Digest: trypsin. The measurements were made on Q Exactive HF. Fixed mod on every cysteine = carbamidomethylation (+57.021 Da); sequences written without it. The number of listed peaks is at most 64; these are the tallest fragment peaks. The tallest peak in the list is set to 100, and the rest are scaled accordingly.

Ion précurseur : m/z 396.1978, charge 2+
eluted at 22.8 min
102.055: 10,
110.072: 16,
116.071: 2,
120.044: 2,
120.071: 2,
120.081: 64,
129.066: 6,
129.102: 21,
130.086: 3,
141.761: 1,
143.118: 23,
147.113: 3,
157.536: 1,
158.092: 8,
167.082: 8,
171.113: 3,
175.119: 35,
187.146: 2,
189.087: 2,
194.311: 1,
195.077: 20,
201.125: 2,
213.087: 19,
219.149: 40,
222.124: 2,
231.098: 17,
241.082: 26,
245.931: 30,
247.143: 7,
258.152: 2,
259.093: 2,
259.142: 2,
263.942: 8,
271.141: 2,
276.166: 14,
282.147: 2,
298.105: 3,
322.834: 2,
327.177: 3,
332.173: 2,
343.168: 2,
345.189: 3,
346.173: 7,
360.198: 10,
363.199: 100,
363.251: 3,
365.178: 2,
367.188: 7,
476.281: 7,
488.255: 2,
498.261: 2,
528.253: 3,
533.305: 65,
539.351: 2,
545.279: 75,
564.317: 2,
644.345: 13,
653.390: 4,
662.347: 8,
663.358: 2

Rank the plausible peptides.
EEGLSTR
How sure: near certain
Close rivals: n/a

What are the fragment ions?
102.055 a_1; 143.118 internal-GL-CO; 158.092 y_1-NH3; 171.113 internal-GL; 175.119 y_1; 189.087 internal-ST; 201.125 internal-LS; 231.098 a_2; 241.082 b_2-H2O; 258.152 y_2-H2O; 259.093 b_2; 259.142 y_2-NH3; 276.166 y_2; 298.105 b_3-H2O; 345.189 y_3-H2O; 346.173 y_3-NH3; 363.199 y_3; 476.281 y_4; 533.305 y_5; 644.345 y_6-H2O; 662.347 y_6

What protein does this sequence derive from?
Vesicle-associated membrane protein-associated protein B/C (VAPB, O95292), residues 217 to 223.

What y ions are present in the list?
y1, y2, y3, y4, y5 and y6.

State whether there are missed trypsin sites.
No missed sites.